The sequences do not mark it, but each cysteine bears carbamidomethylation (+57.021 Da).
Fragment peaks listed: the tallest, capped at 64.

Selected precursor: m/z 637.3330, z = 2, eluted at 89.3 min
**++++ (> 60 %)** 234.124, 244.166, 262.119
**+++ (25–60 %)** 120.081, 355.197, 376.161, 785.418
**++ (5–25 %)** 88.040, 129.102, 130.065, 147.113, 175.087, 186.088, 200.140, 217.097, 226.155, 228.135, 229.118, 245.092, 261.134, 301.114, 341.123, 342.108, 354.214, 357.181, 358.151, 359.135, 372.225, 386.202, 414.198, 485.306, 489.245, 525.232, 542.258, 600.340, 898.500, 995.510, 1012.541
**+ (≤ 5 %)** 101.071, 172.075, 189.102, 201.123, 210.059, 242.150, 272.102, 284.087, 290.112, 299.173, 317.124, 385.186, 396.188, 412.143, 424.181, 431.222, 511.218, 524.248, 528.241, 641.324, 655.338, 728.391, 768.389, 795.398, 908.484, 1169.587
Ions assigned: immonium D 88.040; immonium Q 101.071; immonium F 120.081; y1-H2O 129.102; y1 147.113; GQ internal 186.088; NI-CO internal 200.140; DI-CO internal 201.123; y2-H2O 226.155; NI internal 228.135; DI internal 229.118; a2 234.124; IQ internal 242.150; y2 244.166; b2-NH3 245.092; b2 262.119; IGQ internal 299.173; GQD internal 301.114; y3-H2O 354.214; y3-NH3 355.197; b3-H2O 358.151; b3-NH3 359.135; y3 372.225; b3 376.161; IGQD internal 414.198; y4 485.306; b4 489.245; y5 600.340; y6 728.391; y7-NH3 768.389; y7 785.418; y8 898.500; y9-NH3 995.510; y9 1012.541
Putative peptide: NFNIGQDIQPK, probability 99%
Chemical formula: C56H88N16O18; Calculated mass: 1272.6463 Da; Error: +4.1 ppm; Bonds covered: 9 of 10; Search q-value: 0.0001; Organism: Caenorhabditis elegans

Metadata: Species listed for the study: Caenorhabditis elegans and Homo sapiens. For digestion, trypsin was used. Acquisition: HCD on Q Exactive HF.